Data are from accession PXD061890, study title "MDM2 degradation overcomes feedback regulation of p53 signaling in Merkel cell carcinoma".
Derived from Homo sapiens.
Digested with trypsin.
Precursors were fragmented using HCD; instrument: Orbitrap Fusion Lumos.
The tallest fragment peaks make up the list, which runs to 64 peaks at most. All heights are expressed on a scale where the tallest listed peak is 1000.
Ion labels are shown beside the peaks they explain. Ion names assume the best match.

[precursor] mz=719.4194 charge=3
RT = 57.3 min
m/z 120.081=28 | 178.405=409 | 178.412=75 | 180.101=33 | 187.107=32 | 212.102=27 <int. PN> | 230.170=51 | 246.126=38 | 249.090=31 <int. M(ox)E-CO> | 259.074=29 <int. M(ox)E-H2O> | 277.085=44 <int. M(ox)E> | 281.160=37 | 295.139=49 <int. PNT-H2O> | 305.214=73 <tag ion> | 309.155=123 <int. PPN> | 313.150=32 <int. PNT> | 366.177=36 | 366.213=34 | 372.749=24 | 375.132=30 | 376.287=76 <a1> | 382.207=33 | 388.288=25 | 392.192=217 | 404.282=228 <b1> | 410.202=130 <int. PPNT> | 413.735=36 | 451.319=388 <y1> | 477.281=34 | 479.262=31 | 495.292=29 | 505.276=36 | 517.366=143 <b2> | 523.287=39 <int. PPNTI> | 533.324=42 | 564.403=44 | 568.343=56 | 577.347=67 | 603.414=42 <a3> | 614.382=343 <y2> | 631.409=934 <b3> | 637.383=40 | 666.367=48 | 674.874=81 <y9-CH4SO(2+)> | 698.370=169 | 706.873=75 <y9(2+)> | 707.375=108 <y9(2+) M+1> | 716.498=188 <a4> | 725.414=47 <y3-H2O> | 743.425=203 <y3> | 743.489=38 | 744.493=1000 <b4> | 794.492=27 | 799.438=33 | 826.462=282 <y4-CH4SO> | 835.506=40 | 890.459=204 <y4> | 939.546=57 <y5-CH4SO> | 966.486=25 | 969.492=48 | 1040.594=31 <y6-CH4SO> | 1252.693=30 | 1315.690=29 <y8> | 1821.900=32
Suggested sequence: (tmtpro)-VLNLPPNTIM(ox)EYK(tmtpro) (90%)
Molecular formula: C86[13C]14H164N18[15N]4O27S
Mass error: +7.2 ppm
Bonds covered: 9 of 12
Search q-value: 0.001
Organism: Homo sapiens
Neutral mass: 2155.236 Da